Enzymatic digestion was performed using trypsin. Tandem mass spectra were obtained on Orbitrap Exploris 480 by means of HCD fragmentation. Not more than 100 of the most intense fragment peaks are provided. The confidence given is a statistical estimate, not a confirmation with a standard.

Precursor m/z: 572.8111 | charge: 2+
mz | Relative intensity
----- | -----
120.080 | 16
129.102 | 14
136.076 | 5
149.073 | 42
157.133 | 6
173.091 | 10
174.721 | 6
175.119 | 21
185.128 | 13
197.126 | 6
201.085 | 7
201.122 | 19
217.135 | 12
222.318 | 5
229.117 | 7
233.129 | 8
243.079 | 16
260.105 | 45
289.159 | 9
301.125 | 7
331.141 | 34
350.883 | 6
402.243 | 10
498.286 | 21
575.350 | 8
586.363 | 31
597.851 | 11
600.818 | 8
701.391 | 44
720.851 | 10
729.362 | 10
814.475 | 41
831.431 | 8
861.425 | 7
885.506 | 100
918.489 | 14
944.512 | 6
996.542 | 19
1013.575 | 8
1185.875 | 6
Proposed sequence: MQALDALLNR
Reliability: 99%
Mods: none
Formula: C48H85N15O15S
Monoisotopic mass: 1143.6070 Da
Error: +0.5 ppm
Explained intensity: 65%
Cleavages seen: 8 of 9
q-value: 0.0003
Matched peaks:
  885.506 y_8
  260.105 b_2
  701.391 y_6
  814.475 y_7
  331.141 b_3
  586.363 y_5
  498.286 y_9-H2O++
  175.119 y_1
  201.122 internal-LD-CO
  996.542 y_9-NH3
  243.079 b_2-NH3
  185.128 internal-AL
  402.243 y_3
  289.159 y_2
  1013.575 y_9
  229.117 internal-LD
  157.133 internal-AL-CO